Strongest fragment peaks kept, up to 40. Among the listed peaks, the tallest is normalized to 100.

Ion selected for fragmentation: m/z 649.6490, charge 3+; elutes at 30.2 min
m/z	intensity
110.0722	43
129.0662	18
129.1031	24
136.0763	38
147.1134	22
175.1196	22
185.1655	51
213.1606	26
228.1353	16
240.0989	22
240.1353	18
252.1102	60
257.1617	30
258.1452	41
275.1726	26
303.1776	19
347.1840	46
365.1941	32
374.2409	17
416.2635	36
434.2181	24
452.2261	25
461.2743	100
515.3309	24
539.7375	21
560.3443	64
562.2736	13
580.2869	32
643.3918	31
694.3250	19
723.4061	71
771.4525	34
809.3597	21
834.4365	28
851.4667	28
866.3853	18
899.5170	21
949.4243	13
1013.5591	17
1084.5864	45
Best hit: HNLSQNDGTEQYVSVQK
Estimated confidence: very strong
Mods: none
Chemical formula: C81H127N25O31
Share of listed intensity explained: 69%
Bonds covered: 14 of 16
Species: Homo sapiens
Observed mass: 1945.925 Da
Residues the ladder does not order: H1-N2, T9-E10
Annotated peaks:
m/z 110.0722: immonium H
m/z 129.1031: y(1)-H2O
m/z 136.0763: immonium Y
m/z 147.1134: y(1)
m/z 228.1353: internal NL
m/z 252.1102: b(2)
m/z 257.1617: y(2)-H2O
m/z 258.1452: y(2)-NH3
m/z 275.1726: y(2)
m/z 347.1840: b(3)-H2O
m/z 365.1941: b(3)
m/z 374.2409: y(3)
m/z 434.2181: b(4)-H2O
m/z 452.2261: b(4)
m/z 461.2743: y(4)
m/z 539.7375: b(10)-H2O²⁺
m/z 560.3443: y(5)
m/z 562.2736: b(5)-H2O
m/z 580.2869: b(5)
m/z 694.3250: b(6)
m/z 723.4061: y(6)
m/z 809.3597: b(7)
m/z 834.4365: y(7)-NH3
m/z 851.4667: y(7)
m/z 866.3853: b(8)
m/z 949.4243: b(9)-H2O

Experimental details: This one is from Homo sapiens. Ion dissociation was performed by HCD.